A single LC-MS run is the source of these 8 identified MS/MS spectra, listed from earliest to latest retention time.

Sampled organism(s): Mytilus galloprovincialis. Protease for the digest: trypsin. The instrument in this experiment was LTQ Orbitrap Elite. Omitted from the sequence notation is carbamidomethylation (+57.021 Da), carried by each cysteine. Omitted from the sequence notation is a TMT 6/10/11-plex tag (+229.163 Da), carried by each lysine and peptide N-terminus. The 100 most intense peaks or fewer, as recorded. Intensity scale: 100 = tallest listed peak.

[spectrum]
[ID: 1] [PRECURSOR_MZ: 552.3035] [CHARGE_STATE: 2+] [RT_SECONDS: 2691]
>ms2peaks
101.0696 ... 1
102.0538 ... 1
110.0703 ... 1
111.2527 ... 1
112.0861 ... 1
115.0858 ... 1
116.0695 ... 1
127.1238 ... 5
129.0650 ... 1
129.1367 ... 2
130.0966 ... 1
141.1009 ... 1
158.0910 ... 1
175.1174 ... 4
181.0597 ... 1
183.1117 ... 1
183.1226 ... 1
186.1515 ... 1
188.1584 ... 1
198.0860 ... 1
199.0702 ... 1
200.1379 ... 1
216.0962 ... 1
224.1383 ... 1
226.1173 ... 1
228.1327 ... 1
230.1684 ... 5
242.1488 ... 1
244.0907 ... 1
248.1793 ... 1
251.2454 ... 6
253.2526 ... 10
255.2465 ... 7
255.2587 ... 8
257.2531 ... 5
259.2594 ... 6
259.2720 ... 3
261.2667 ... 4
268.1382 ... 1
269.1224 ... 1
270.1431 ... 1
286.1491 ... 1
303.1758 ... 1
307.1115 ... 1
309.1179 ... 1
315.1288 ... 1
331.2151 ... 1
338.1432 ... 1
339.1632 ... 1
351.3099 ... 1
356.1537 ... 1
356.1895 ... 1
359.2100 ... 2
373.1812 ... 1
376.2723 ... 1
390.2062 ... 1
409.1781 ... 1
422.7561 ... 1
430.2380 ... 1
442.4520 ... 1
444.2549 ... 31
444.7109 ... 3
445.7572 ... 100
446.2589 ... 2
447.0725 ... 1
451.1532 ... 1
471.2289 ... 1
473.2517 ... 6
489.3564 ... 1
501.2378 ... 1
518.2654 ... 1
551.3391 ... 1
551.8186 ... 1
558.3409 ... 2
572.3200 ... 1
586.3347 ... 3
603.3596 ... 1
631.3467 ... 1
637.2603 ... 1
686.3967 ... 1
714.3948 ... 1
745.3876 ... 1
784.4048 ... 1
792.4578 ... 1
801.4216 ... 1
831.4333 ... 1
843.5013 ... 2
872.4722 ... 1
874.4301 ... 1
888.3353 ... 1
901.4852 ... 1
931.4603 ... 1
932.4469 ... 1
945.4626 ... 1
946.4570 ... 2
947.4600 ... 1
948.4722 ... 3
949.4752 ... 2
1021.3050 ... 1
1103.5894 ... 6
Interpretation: ENLQSQR - 90%
Share of listed intensity explained: 18%; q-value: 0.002
Matched peaks:
101.07  immonium Q
102.05  immonium E
112.09  immonium R-NH3
127.12  reporter
129.14  reporter
158.09  y1-NH3+
175.12  y1+
230.17  intact tag
286.15  y2-NH3+
303.18  y2+
331.22  a1+
359.21  b1+
373.18  y3-NH3+
390.21  y3+
473.25  b2+
501.24  y4-NH3+
518.27  y4+
558.34  a3+
586.33  b3+
631.35  y5+
686.40  a4+
714.39  b4+
745.39  y6+
784.40  b5-NH3+
801.42  b5+
1103.59  precursor+

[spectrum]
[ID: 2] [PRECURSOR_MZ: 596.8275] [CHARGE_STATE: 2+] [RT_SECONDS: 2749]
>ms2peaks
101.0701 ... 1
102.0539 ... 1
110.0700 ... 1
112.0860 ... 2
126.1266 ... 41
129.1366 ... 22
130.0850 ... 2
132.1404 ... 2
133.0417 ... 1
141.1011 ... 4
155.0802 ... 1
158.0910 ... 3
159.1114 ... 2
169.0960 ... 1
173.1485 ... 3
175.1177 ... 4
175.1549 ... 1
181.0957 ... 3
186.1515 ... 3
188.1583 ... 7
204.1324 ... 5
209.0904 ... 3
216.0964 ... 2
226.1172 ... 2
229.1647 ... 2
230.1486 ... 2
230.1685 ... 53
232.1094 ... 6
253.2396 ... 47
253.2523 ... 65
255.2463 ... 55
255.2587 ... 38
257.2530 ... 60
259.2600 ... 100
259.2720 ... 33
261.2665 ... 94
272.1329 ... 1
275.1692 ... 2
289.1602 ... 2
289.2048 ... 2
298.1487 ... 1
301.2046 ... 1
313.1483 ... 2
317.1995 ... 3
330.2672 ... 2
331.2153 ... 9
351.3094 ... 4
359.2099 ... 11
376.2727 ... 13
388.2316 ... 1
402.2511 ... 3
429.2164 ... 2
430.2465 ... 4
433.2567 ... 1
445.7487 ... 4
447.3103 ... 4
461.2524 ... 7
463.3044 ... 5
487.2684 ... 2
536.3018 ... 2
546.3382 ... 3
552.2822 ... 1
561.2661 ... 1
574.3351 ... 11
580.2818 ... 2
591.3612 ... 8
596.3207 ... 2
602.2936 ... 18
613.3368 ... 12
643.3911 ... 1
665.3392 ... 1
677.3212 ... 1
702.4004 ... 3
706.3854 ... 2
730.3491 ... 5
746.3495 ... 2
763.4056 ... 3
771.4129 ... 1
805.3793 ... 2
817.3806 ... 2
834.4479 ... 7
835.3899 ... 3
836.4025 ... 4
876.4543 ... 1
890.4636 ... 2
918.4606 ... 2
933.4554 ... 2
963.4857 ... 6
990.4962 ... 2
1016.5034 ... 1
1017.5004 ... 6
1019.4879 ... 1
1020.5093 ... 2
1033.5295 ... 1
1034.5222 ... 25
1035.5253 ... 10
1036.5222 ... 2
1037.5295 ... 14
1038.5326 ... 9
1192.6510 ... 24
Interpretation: EAGDQSK - 90%
Share of listed intensity explained: 25%; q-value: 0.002
Matched peaks:
101.07  immonium Q
102.05  immonium E
126.13  reporter
129.14  reporter
230.17  intact tag
331.22  a1+
359.21  b1+
376.27  y1+
402.25  a2+
430.25  b2+
463.30  y2+
487.27  b3+
574.34  y3-NH3+
591.36  y3+
602.29  b4+
706.39  y4+
730.35  b5+
763.41  y5+
817.38  b6+
834.45  y6+
1192.65  precursor+

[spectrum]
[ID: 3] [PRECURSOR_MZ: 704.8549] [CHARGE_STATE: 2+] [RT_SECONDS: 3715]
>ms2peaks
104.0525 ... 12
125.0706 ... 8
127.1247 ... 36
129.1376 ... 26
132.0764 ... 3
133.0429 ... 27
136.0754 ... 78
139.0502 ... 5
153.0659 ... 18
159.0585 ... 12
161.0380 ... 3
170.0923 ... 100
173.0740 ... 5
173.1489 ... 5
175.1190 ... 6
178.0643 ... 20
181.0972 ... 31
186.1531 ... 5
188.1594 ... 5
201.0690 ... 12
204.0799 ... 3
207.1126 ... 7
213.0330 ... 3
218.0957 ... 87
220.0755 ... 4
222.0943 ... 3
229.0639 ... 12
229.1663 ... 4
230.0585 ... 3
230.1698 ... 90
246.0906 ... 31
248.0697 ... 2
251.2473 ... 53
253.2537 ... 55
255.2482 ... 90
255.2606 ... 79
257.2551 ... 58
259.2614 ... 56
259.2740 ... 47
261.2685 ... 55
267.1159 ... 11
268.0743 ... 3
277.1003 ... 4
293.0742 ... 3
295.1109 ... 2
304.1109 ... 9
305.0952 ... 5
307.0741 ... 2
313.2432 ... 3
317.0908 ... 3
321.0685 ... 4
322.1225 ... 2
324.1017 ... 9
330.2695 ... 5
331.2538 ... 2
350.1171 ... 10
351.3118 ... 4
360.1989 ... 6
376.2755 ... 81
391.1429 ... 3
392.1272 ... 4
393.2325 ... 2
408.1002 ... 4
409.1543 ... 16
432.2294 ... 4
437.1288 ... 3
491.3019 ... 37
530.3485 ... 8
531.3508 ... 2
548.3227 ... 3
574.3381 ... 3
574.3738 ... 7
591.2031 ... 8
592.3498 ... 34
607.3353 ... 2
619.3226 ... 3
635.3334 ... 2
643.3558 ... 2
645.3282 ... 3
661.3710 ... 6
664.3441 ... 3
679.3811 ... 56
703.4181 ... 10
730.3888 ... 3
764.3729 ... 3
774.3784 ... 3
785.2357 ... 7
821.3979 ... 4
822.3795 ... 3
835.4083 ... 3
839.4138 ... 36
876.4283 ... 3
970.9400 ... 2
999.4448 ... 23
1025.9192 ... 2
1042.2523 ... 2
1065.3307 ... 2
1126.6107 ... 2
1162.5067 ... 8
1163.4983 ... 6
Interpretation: YNQEAVDNAR - 90%
Share of listed intensity explained: 17%; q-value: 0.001
Matched peaks:
127.12  reporter
129.14  reporter
136.08  immonium Y
175.12  y1+
230.17  intact tag
360.20  y3+
393.23  b1+
607.34  a3+
635.33  b3+
645.33  y6+
764.37  b4+
774.38  y7+
835.41  b5+
999.44  y9-NH3+

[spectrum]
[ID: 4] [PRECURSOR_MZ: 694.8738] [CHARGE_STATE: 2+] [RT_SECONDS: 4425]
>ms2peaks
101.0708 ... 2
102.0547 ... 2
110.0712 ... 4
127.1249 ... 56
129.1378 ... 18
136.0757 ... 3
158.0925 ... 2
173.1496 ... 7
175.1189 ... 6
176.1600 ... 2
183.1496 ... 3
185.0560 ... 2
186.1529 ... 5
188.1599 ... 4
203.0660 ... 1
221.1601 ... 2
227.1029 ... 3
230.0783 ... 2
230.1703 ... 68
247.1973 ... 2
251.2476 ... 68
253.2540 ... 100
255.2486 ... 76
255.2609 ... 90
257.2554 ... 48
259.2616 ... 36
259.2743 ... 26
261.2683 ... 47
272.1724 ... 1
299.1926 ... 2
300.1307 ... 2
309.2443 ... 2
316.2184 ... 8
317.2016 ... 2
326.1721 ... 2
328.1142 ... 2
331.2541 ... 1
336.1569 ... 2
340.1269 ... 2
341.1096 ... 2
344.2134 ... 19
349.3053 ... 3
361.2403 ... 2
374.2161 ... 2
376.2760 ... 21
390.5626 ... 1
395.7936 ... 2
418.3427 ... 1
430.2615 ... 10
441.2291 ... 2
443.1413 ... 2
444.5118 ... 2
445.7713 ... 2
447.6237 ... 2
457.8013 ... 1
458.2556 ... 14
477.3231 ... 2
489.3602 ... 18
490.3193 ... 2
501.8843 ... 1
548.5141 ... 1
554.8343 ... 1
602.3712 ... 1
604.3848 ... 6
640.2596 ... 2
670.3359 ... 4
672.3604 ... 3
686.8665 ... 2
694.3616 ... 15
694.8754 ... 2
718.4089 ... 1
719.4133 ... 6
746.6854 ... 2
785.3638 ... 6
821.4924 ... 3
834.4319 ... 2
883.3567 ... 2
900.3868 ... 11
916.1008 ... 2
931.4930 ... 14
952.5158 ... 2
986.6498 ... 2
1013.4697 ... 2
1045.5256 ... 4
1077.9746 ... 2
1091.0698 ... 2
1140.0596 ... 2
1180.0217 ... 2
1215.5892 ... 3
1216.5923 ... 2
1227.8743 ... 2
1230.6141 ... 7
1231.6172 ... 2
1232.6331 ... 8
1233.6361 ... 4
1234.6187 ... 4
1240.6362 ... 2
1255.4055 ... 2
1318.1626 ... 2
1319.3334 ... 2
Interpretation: NNPDDDLK - 99%
Share of listed intensity explained: 30%; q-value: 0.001
Matched peaks:
127.12  reporter
129.14  reporter
230.17  intact tag
316.22  a1+
344.21  b1+
376.28  y1+
430.26  a2+
441.23  b2-NH3+
458.26  b2+
489.36  y2+
604.38  y3+
670.34  b4+
694.88  precursor++
719.41  y4+
785.36  b5+
834.43  y5+
883.36  b6-NH3+
900.39  b6+
931.49  y6+
1013.47  b7+
1045.53  y7+

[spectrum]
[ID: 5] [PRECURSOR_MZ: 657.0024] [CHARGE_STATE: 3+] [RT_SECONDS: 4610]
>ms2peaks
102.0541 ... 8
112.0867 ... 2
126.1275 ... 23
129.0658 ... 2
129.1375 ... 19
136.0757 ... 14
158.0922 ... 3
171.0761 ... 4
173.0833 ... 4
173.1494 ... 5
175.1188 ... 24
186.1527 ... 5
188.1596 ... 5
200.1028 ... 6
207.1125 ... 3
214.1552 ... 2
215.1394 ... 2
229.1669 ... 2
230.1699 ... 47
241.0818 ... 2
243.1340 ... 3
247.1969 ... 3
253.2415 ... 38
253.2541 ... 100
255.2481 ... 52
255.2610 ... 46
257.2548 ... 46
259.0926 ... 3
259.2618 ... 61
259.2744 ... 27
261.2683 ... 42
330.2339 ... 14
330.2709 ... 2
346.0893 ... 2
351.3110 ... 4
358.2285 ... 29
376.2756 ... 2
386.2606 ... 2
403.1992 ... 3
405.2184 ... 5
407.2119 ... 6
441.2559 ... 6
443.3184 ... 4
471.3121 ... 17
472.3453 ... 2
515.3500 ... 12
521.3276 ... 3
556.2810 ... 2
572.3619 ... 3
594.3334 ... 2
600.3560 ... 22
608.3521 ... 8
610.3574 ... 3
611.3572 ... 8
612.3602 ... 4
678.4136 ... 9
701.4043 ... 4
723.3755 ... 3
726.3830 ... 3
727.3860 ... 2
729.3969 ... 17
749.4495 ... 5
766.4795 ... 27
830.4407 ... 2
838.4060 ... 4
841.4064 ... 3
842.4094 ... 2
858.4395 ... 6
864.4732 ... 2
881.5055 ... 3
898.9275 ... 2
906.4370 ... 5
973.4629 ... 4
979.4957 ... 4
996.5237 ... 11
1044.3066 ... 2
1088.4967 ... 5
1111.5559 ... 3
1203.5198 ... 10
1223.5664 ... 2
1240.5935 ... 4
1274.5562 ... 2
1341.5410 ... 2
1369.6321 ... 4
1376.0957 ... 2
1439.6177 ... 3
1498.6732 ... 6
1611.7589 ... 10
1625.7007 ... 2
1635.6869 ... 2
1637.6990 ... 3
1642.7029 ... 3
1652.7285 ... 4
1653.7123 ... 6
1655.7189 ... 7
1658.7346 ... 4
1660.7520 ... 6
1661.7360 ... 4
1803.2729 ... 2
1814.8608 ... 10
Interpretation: QLEEEDDDAYKR - 99%
Share of listed intensity explained: 40%; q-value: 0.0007
Matched peaks:
102.05  immonium E
112.09  immonium R-NH3
126.13  reporter
129.14  reporter
136.08  immonium Y
158.09  y1-NH3+
175.12  y1+
230.17  intact tag
330.23  a1+
346.09  DDD internal
358.23  b1+
441.26  y5++
443.32  a2+
471.31  b2+
515.35  y2-NH3+
556.28  y7++
572.36  a3+
600.36  b3+
678.41  y3-NH3+
701.40  a4+
729.40  b4+
749.45  y4-NH3+
766.48  y4+
830.44  a5+
841.41  b5-NH3+
842.41  b5-NH3+ 13C
858.44  b5+
864.47  y5-NH3+
881.51  y5+
973.46  b6+
979.50  y6-NH3+
996.52  y6+
1088.50  b7+
1111.56  y7+
1203.52  b8+
1223.57  y8-NH3+
1240.59  y8+
1274.56  b9+
1369.63  y9+
1498.67  y10+
1611.76  y11+

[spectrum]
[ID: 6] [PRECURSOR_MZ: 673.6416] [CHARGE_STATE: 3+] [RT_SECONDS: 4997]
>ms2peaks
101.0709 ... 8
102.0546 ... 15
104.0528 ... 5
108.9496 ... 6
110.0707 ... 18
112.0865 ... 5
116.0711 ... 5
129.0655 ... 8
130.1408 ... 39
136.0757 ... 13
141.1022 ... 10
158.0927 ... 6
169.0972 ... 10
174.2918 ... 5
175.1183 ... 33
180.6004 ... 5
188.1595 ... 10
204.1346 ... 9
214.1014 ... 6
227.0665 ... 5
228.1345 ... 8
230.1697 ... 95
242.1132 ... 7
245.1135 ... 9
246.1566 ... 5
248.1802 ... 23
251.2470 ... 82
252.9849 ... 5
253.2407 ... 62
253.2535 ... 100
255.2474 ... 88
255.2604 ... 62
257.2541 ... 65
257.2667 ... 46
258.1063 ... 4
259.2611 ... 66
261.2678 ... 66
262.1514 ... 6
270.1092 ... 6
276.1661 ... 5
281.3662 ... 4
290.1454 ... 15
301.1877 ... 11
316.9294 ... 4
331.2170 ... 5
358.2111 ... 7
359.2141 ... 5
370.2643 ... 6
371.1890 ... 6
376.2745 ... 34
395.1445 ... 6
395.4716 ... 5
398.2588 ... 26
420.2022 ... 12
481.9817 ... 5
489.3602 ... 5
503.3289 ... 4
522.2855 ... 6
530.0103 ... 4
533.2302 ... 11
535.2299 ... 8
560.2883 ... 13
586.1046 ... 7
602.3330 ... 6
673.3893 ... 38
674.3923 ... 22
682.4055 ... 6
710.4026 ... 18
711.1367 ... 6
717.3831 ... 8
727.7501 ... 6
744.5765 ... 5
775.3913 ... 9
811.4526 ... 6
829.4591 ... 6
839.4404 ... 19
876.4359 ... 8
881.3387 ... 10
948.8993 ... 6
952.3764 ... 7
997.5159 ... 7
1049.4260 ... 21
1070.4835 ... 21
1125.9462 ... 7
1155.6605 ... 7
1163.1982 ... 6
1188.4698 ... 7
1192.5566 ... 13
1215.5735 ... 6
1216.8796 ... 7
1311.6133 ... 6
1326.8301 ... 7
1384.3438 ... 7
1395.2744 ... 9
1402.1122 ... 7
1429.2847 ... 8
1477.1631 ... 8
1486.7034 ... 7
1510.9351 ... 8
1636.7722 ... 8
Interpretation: PAPTNEMPASGSDDNMR - 90%
Share of listed intensity explained: 21%; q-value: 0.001
Matched peaks:
102.05  immonium E
104.05  immonium M
112.09  immonium R-NH3
130.14  reporter
158.09  y1-NH3+
175.12  y1+
230.17  intact tag
370.26  a2+
398.26  b2+
420.20  y3+
535.23  y4+
682.41  a5+
710.40  b5+
811.45  a6+
839.44  b6+
881.34  y8+
952.38  y9+
1049.43  y10+

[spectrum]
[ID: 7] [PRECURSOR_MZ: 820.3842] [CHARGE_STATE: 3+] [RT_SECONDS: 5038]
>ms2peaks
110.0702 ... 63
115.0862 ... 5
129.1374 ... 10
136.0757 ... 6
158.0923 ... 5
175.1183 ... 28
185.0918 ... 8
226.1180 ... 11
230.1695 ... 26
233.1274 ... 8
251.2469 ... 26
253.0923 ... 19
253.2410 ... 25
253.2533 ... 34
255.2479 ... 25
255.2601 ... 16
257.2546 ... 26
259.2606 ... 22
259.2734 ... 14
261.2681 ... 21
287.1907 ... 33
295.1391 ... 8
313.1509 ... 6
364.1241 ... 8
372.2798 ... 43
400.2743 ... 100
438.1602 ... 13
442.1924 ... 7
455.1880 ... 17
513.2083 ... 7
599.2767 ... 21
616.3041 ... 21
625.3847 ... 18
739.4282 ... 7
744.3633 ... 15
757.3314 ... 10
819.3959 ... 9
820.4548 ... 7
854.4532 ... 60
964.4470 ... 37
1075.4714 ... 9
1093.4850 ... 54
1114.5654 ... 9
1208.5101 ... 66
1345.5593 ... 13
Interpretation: GIPQNDPYHDEGYGAPSQER - 99%
Share of listed intensity explained: 73%; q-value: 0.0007
Matched peaks:
110.07  immonium H
129.14  reporter
136.08  immonium Y
158.09  y1-NH3+
175.12  y1+
185.09  PS internal
226.12  PQ internal
230.17  intact tag
253.09  HD internal
287.19  b1+
295.14  PSQ-H2O internal
313.15  PSQ internal
372.28  a2+
400.27  b2+
442.19  PSQE internal
455.19  PQND internal
513.21  DPYH internal
599.28  y5-NH3+
616.30  y5+
625.38  b4+
739.43  b5+
744.36  y7+
854.45  b6+
964.45  y9+
1075.47  y10-H2O+
1093.49  y10+
1114.57  b8+
1208.51  y11+
1345.56  y12+

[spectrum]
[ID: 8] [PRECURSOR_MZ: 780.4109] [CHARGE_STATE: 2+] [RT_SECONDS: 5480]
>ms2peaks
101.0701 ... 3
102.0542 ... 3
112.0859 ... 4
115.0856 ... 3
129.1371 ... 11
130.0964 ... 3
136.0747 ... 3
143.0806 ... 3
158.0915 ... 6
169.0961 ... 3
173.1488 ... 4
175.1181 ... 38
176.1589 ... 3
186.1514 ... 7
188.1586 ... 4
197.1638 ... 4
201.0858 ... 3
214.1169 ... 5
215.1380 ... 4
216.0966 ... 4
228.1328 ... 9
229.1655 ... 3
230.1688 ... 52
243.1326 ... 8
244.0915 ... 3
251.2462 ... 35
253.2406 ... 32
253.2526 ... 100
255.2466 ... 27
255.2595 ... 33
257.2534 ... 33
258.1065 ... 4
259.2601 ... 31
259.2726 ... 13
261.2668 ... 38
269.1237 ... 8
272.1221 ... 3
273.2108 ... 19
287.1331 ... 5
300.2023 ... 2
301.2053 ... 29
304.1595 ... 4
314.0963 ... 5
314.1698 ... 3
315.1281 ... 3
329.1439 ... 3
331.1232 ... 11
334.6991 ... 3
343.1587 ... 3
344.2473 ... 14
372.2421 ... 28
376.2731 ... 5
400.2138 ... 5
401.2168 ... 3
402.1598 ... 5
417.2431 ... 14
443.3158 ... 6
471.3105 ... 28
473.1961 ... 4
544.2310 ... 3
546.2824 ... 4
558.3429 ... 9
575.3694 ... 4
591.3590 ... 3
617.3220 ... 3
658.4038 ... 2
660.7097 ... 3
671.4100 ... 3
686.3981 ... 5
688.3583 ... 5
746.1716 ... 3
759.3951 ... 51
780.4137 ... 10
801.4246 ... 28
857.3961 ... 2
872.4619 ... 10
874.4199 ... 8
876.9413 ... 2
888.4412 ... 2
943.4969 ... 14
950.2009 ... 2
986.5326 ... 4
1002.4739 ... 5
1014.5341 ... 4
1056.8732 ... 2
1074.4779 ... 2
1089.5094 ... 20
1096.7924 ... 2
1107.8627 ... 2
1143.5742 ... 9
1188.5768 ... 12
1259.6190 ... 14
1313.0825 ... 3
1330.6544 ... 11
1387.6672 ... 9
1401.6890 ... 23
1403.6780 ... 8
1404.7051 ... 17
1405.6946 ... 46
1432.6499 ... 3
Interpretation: AAVSQDAAAELER - 99%
Share of listed intensity explained: 47%; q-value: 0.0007
Matched peaks:
101.07  immonium Q
102.05  immonium E
112.09  immonium R-NH3
129.14  reporter
158.09  y1-NH3+
175.12  y1+
214.12  AAA internal
230.17  intact tag
258.11  DAA internal
272.12  AAE internal
273.21  a1+
287.13  y2-NH3+
301.21  b1+
304.16  y2+
314.17  AEL internal
315.13  QDA internal
329.14  DAAA internal
331.12  SQD internal
343.16  AAAE internal
344.25  a2+
372.24  b2+
400.21  y3-NH3+
402.16  SQDA internal
417.24  y3+
443.32  a3+
471.31  b3+
546.28  y4+
558.34  b4+
617.32  y5+
658.40  a5+
686.40  b5+
688.36  y6+
759.40  y7+
780.41  precursor++
801.42  b6+
857.40  y8-NH3+
872.46  b7+
874.42  y8+
943.50  b8+
1002.47  y9+
1014.53  b9+
1089.51  y10+
1143.57  b10+
1188.58  y11+
1259.62  y12+